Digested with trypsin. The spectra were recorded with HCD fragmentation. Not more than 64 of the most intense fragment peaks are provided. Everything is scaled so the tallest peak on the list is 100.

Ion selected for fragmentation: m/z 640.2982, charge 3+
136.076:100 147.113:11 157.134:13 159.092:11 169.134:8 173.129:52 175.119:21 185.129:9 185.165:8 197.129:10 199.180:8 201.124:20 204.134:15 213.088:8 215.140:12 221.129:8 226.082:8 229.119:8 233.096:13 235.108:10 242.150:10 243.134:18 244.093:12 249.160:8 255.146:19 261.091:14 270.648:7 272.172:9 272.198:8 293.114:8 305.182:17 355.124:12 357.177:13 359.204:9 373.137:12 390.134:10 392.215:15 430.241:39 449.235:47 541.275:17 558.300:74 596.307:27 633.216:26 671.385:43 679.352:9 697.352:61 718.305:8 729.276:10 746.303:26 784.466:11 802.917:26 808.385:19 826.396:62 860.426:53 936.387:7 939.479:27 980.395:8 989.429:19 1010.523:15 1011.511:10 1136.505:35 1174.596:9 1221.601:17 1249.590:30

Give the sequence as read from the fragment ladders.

A precursor at m/z 640.2982 with charge 3+ means a neutral mass of 1917.873 Da.

We read the y series from the C-terminus, starting from water plus a proton (19.018):
y1 147.113: +128.095 = K
y2 204.134: +57.021 = G
y3 305.182: +101.048 = T
y4 392.215: +87.033 = S
y5 449.235: +57.020 = G
y6 596.307: +147.072 = F
y7 697.352: +101.045 = T
y8 826.396: +129.044 = E
y9 939.479: +113.083 = L/I
y10 1010.523: +71.044 = A
What is left from the last y ion to MH+: 908.36 = a gap of unknown composition

Here is the b series, read from the N-terminus and starting from a proton (1.007):
b2 261.091: +260.084 = tentatively E + M, order unknown
b3 390.134: +129.043 = E
b5 633.216: +243.082 = tentatively D + Q, or E + N, or G + W, order unknown
b6 746.303: +113.087 = L/I
b8 980.395: +234.092 = tentatively A + Y, or F + S, or H + P, order unknown

Between the cleavages of b 746.303 and y 1010.523, by the precursor mass: 163.06 = Y

Reading, N- to C-terminus: {260.084}E{243.082}LYALETFGSTGK (unresolved stretches are given as masses). Any L could be I.

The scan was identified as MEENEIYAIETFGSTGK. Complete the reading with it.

- ME: calculated 260.083, observed 260.084
- NE: calculated 243.086, observed 243.082
Calculated mass 1917.867 Da; observed 1917.873 Da.

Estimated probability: 99%
Fragment matches: imm(Y) 136.076, y1 147.113, internal AI-CO 157.134, internal AI 185.129, y2 204.134, internal EI-CO 215.140, internal EN-H2O 226.082, a2 233.096, internal YA 235.108, internal EI 243.134, internal EN 244.093, b2 261.091, y3 305.182, internal EEN-H2O 355.124, internal NEI 357.177, internal EEN 373.137, b3 390.134, y4 392.215, y5 449.235, y6 596.307, b5 633.216, y7 697.352, a6 718.305, b6-NH3 729.276, b6 746.303, y8-H2O 808.385, y8 826.396, y9 939.479, b8 980.395, y10 1010.523